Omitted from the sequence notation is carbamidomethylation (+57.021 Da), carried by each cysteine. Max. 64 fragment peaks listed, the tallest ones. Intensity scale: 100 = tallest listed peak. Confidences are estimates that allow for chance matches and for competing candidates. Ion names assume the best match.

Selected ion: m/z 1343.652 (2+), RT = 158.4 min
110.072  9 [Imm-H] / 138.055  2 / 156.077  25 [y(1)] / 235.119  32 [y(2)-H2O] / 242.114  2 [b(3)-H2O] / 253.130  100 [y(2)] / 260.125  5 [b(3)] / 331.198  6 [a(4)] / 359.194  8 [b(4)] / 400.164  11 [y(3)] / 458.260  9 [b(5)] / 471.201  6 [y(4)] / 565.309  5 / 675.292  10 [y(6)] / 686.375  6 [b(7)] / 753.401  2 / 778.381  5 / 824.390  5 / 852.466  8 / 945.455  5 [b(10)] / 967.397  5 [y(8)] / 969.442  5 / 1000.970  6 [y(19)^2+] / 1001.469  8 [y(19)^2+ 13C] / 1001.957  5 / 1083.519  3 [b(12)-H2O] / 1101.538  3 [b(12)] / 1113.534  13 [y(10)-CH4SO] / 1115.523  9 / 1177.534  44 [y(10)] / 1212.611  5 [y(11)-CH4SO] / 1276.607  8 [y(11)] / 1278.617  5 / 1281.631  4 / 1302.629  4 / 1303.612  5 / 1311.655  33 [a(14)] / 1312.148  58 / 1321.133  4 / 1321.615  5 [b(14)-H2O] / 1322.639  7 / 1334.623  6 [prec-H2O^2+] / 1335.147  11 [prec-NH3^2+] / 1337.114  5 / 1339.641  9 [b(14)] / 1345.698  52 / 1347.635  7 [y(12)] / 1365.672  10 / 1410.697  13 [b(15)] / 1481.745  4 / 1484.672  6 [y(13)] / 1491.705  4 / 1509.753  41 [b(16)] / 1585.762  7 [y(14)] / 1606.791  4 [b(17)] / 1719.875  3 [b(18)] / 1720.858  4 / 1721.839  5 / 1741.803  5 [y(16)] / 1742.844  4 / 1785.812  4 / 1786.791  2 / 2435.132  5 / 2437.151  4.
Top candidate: TTGVVLDSGDGVTHAVPIYEGFAM(ox)PH (confidence 0.99)
Modified residues: oxidation on M24
Calculated monoisotopic mass: 2685.2745 Da
Explained intensity: 67%
Cleavages seen: 17 of 25
Measured neutral mass: 2685.289 Da
Order not shown by the fragments: T1-G3, L6-D7, S8-D10, G11-V12, Y19-E20, G21-F22

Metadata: The origin of the sample is Homo sapiens. Conditions of this sample: material: FFPE prostate tissue; extract: whole cell protein extract; method: super-SILAC spike-in, SAX fractionation, Q Exactive. Fragmentation technique: HCD.